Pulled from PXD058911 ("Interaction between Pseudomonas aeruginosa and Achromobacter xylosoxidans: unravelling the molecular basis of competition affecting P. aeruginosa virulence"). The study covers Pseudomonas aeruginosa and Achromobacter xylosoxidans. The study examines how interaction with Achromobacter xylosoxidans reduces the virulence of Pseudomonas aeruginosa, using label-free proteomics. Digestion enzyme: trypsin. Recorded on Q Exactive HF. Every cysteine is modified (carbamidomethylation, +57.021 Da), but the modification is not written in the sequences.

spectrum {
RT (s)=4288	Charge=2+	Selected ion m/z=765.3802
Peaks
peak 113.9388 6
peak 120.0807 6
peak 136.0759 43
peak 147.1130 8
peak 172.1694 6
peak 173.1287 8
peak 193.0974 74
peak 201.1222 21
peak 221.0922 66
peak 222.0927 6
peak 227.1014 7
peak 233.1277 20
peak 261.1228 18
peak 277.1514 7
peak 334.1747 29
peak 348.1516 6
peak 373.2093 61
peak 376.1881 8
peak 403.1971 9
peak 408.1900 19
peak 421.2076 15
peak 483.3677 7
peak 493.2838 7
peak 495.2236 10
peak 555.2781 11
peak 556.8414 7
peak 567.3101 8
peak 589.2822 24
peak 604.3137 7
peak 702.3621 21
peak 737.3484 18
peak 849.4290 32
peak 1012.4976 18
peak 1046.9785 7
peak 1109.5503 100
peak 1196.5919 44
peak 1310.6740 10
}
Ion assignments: 147.1130 [y1], 373.2093 [y3], 589.2822 [y5], 702.3621 [y6], 849.4290 [y7], 1012.4976 [y8], 1109.5503 [y9], 555.2781 [y9++], 1196.5919 [y10], 221.0922 [b2], 334.1747 [b3], 421.2076 [b4], 403.1971 [b4-H2O], 193.0974 [a2], 173.1287 [internal LS-CO], 201.1222 [internal LS], 227.1014 [internal PE], 233.1277 [internal PY-CO], 261.1228 [internal PY], 408.1900 [internal PYF], 495.2236 [internal SPYF], 737.3484 [internal PYFITD], 120.0807 [imm(F)], 136.0759 [imm(Y)]
Peptide candidates: {"GYLSPYFITDPEK": "confident"}
PTMs: none
Calculated mass: 1528.7450 Da
Error: +0.6 ppm
Share of listed intensity explained: 88%
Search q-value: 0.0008
Observed mass: 1528.746 Da